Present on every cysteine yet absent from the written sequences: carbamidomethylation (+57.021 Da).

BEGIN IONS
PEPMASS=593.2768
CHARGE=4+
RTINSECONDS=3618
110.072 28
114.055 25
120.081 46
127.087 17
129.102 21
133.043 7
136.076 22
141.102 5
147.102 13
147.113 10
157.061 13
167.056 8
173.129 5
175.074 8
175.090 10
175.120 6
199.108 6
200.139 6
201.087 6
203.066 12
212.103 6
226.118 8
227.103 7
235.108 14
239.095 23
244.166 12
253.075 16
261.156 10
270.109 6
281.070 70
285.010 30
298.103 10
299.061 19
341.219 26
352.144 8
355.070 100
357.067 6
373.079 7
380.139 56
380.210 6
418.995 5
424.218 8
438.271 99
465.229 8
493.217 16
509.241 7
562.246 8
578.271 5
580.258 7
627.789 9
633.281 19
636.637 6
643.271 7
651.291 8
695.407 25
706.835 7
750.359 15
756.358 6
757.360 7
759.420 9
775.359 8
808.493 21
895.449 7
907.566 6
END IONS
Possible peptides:
1. [Acetyl]-ASDFSTGLHGGHHETLEQYNK [fairly confident, 90%]
Error: +4.6 ppm
Bonds covered: 9 of 20
Species: Chlamydomonas reinhardtii
Order not fixed by the main ion series: D3-F4, S5-L8, G10-E14, T15-Q18
What each peak is:
mz,ion
110.072,immonium H
114.055,b(1)
120.081,immonium F
129.102,y(1)-H2O
136.076,immonium Y
147.113,y(1)
201.087,b(2)
261.156,y(2)
298.103,b(3)-H2O
424.218,y(3)
636.637,y(17) 3+
706.835,y(12) 2+
775.359,y(13) 2+
895.449,y(7)

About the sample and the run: Origin (species): Chlamydomonas reinhardtii. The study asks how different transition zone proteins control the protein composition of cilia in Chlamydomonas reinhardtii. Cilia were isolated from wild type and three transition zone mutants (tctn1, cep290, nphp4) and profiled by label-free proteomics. Experimental condition: strain: 21gr (CC-1690, mt+); genotype: wild type; material: cilia. Proteolysis was carried out with trypsin. Tandem mass spectra were obtained on Q Exactive HF by means of HCD fragmentation.